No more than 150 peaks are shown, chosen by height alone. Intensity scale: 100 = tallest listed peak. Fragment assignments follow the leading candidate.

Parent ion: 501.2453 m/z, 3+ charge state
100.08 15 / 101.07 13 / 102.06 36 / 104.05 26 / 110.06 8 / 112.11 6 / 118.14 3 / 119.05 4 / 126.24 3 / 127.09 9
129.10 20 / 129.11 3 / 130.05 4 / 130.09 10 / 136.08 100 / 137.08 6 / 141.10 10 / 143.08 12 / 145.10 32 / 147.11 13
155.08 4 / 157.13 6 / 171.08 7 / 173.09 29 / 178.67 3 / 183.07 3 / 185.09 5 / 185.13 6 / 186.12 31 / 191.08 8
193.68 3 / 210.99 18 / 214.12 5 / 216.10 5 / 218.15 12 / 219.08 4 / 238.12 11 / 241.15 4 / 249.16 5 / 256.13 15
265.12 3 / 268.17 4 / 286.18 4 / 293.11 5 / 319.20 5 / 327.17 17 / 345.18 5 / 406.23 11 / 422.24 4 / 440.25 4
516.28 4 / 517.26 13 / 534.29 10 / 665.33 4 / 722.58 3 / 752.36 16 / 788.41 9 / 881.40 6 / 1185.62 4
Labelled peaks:
ion	m/z
y1+ +K	147.11
y2+ +A	218.15
y3+ +T	319.20
y4+ +S	406.23
y5+ +Q	534.29
y6+ +M	665.33
y7+ +S	752.36
b2+ +AT	173.09
b4+ +TA	345.18
y1-H2O+	129.10
y1-NH3+	130.09
y5-H2O+	516.28
y5-NH3+	517.26
b2-H2O+	155.08
b3-H2O+	256.13
b4-H2O+	327.17
b5-H2O+	440.25
a2+	145.10
int AL-CO	157.13
int AL	185.13
int SM-CO	191.08
int QS	216.10
int SM	219.08
int YE-CO	265.12
int YE	293.11
Q immonium	101.07
E immonium	102.06
M immonium	104.05
Y immonium	136.08
Y immonium iso1	137.08
Candidate peptides: {"ATTALYESMQSTAK": 0.99}
Mods: none; Molecular formula: C63H104N16O24S; Theoretical neutral mass: 1500.7130 Da; Explained intensity: 69%; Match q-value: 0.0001; Protein match: Phasin (phaP2, Q7WXD2); Protein positions: 141-154; Taxon: Cupriavidus necator; Observed mass: 1500.714 Da; Stretches of unproven order: A1-T2, T3-A4, L5-E7

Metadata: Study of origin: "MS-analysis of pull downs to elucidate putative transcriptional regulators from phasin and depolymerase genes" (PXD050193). The sample analysed here came from Cupriavidus necator H16. The sample: strain: Re2058/pCB113 (derived from H16); material: promoter pull-down eluate from crude protein extract; medium: mineral salts medium with canola oil and urea; treatment: promoter DNA pull-down. Proteins were cut into peptides with trypsin. Instrument of acquisition: Q Exactive HF. Where isotope peaks gave a fragment's charge, it was converted to its singly charged m/z.